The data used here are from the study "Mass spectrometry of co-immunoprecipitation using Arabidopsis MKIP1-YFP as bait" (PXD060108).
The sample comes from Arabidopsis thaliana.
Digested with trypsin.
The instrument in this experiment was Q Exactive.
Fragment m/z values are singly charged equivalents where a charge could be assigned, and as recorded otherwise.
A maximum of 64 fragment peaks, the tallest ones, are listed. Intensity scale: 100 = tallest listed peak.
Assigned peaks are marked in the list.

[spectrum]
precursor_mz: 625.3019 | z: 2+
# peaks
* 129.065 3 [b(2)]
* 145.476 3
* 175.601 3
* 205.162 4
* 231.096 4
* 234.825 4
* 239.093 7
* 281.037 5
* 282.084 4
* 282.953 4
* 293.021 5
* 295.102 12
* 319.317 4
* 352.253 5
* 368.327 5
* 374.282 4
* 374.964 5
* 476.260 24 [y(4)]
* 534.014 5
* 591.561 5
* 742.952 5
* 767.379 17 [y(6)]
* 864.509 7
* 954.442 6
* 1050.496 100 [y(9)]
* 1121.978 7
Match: AGAPADYQPGFR - highly likely, 90%
Modifications: none | Formula: C56H80N16O17 | Calculated mass: 1248.5887 Da | Source protein: Small ribosomal subunit protein eS10y (RPS10B, Q9FFS8) | Protein's organism: Arabidopsis thaliana